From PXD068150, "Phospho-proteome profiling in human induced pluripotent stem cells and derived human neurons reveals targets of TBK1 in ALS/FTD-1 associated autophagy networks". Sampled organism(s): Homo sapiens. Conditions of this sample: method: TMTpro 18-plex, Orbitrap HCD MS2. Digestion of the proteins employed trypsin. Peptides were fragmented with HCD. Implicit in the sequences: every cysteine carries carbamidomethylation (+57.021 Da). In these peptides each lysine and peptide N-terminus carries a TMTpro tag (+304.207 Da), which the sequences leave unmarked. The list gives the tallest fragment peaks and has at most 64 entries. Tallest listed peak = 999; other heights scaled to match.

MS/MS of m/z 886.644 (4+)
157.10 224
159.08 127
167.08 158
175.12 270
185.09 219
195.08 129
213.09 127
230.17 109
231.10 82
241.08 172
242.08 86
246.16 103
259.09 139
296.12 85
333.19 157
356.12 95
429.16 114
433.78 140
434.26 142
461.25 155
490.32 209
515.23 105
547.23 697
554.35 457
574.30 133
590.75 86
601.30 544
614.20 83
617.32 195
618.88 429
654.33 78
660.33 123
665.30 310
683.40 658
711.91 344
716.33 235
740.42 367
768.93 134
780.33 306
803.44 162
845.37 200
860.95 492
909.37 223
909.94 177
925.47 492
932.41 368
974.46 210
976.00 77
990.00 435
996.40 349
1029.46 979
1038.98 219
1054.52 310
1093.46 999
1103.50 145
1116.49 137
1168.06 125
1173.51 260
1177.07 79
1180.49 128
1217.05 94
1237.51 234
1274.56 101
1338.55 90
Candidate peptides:
#1 EKLQEEGGGS[Phospho]DEEETGSPSEDGM[Oxidation]QSAR, 99%
Formula: C126[13C]14H226N35[15N]4O63PS; Monoisotopic mass: 3542.5489 Da; Share of listed intensity explained: 91%; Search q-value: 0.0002; Order taken from the database: S10-D11, G22-M23
Assignments:
157.10  int. SP-CO
159.08  int. TG
167.08  int. SP-H2O
175.12  y1
185.09  int. SP
213.09  int. ET-H2O
231.10  int. ET
241.08  int. EE-H2O
246.16  y2
259.09  int. EE
333.19  y3
429.16  int. PSED
433.78  b2^2
434.26  b1
461.25  y4
490.32  b3^2
515.23  y10-CH4SO^2
547.23  y10^2
554.35  b4^2
590.75  y11^2
601.30  y6-CH4SO
618.88  b5^2
665.30  y6
683.40  b6^2
711.91  b7^2
716.33  y7-CH4SO
740.42  b8^2
768.93  b9^2
780.33  y7
803.44  b10-H3PO4^2
845.37  y8-CH4SO
860.95  b11-H3PO4^2
909.37  y8
909.94  b11^2
925.47  b12-H3PO4^2
932.41  y9-CH4SO
974.46  b12^2
990.00  b13-H3PO4^2
996.40  y9
1029.46  y10-CH4SO
1038.98  b13^2
1054.52  b14-H3PO4^2
1093.46  y10
1103.50  b14^2
1116.49  y11-CH4SO
1173.51  y12-CH4SO
1177.07  b17-H3PO4^2
1180.49  y11
1217.05  b17-H2O^2
1237.51  y12
1274.56  y13-CH4SO
1338.55  y13